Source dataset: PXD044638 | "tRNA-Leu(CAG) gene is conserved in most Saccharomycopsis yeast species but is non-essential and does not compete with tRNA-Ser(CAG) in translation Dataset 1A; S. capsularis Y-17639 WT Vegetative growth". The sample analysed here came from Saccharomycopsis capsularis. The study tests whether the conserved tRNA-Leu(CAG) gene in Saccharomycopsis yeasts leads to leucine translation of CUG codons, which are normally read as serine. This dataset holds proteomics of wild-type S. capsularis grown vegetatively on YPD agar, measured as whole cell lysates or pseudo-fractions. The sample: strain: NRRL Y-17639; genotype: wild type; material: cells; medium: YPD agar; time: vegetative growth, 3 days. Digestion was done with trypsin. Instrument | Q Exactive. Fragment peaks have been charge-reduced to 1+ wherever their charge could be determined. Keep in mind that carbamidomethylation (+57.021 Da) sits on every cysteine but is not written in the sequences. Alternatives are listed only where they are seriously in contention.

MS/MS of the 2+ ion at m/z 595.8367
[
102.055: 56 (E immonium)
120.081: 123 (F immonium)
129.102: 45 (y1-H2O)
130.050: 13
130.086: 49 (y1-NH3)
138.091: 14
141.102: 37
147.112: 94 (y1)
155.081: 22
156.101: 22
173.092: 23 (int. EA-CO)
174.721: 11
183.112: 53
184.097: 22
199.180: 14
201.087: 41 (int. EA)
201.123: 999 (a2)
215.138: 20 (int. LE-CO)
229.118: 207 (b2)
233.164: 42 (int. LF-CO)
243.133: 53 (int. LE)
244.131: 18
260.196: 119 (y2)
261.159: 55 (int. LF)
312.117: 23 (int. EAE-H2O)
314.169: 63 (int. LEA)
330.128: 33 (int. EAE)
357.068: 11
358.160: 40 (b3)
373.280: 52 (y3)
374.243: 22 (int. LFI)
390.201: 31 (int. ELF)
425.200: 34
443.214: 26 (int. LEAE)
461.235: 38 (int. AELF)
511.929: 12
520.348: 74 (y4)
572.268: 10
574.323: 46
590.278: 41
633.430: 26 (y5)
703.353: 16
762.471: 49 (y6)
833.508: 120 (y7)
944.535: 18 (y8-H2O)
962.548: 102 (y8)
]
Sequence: DLEAELFIIK
P(correct): 0.99
PTMs: none
Mass error: -0.5 ppm
Backbone bonds with an ion: 8 of 9
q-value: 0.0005
From protein: Kel2 protein (DASC09_057700, A0AAV5QV85)
Protein positions: 1434-1443
Measured neutral mass: 1189.659 Da